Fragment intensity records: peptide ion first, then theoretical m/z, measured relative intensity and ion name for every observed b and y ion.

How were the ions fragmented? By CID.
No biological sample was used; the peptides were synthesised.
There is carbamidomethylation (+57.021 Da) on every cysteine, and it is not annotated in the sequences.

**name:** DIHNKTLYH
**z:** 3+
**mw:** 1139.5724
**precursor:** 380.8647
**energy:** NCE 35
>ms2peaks
156.077 (24) y1+
216.616 (1) y3++
229.118 (12) b2+
240.614 (2) b4++
267.140 (11) y4++
304.661 (47) b5++
319.140 (15) y2+
331.187 (3) y5++
355.185 (13) b6++
366.177 (18) b3+
388.208 (6) y6++
411.727 (6) b7++
432.224 (22) y3+
456.738 (100) y7++
480.220 (6) b4+
493.259 (17) b8++
513.280 (1) y8++
533.272 (16) y4+
608.315 (16) b5+
661.367 (1) y5+
775.410 (4) y6+

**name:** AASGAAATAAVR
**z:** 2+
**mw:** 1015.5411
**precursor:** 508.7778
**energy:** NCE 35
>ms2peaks
175.119 (5) y1+
274.187 (13) y2+
287.135 (5) b4+
345.224 (23) y3+
358.172 (28) b5+
394.225 (5) y9++
416.262 (28) y4+
429.209 (33) b6+
437.741 (36) y10++
473.259 (3) y11++
500.246 (100) b7+
517.309 (36) y5+
588.346 (49) y6+
601.294 (13) b8+
659.383 (51) y7+
672.331 (13) b9+
730.421 (8) y8+
743.368 (13) b10+
787.442 (10) y9+
842.437 (10) b11+
874.474 (10) y10+

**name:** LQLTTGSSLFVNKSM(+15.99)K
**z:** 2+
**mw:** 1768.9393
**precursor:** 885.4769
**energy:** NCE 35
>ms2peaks
355.234 (11) b3+
381.180 (22) y3+
456.282 (6) b4+
509.275 (11) y4+
614.351 (6) b6+
623.318 (44) y5+
657.840 (6) y12++
701.383 (11) b7+
708.364 (44) y13++
722.387 (39) y6+
738.906 (11) b14++
764.906 (100) y14++
788.415 (11) b8+
812.424 (17) b15++
828.935 (28) y15++
869.455 (67) y7+
901.499 (11) b9+
982.539 (22) y8+
1048.567 (6) b10+
1069.571 (28) y9+
1147.636 (17) b11+
1156.603 (28) y10+
1213.625 (61) y11+
1314.672 (44) y12+
1389.774 (11) b13+
1415.720 (33) y13+
1476.806 (6) b14+
1528.804 (28) y14+
1623.841 (6) b15+

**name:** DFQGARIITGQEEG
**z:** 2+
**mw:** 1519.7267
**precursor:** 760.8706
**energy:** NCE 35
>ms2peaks
263.103 (2) b2+
334.124 (6) y3+
391.161 (2) b3+
448.183 (2) b4+
462.183 (5) y4+
501.764 (4) y9++
519.220 (17) b5+
530.283 (1) b10++
537.283 (3) y10++
594.312 (7) b11++
620.252 (57) y6+
629.823 (9) y12++
658.833 (33) b12++
675.321 (13) b6+
703.357 (4) y13++
723.355 (49) b13++
733.336 (16) y7+
788.405 (14) b7+
846.420 (8) y8+
901.489 (100) b8+
1002.537 (60) b9+
1059.558 (19) b10+
1073.559 (3) y10+
1130.580 (8) y11+
1187.617 (26) b11+
1316.659 (8) b12+

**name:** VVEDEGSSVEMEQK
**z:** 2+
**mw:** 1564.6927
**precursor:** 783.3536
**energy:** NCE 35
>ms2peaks
275.171 (10) y2+
328.187 (8) b3+
404.214 (16) y3+
443.214 (13) b4+
469.218 (1) y8++
497.729 (1) y9++
535.254 (58) y4+
562.250 (3) y10++
572.256 (28) b5+
619.764 (2) y11++
629.278 (14) b6+
664.297 (98) y5+
684.285 (60) y12++
716.310 (17) b7+
733.819 (13) y13++
763.365 (37) y6+
803.342 (11) b8+
850.398 (59) y7+
902.410 (19) b9+
937.430 (34) y8+
994.451 (100) y9+
1031.453 (31) b10+
1123.494 (27) y10+
1162.493 (22) b11+
1238.521 (43) y11+
1291.536 (18) b12+
1367.563 (48) y12+
1419.594 (16) b13+

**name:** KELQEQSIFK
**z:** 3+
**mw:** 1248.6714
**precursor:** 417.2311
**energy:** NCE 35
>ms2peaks
147.113 (8) y1+
247.652 (6) y4++
250.147 (31) b4++
258.145 (11) b2+
294.181 (28) y2+
311.682 (14) y5++
314.669 (44) b5++
371.229 (31) b3+
376.203 (17) y6++
378.698 (78) b6++
407.265 (39) y3+
422.214 (8) b7++
440.232 (8) y7++
478.756 (11) b8++
494.297 (100) y4+
496.774 (8) y8++
499.287 (39) b4+
552.290 (31) b9++
561.295 (3) y9++
622.356 (31) y5+
628.330 (19) b5+
751.398 (14) y6+
756.389 (3) b6+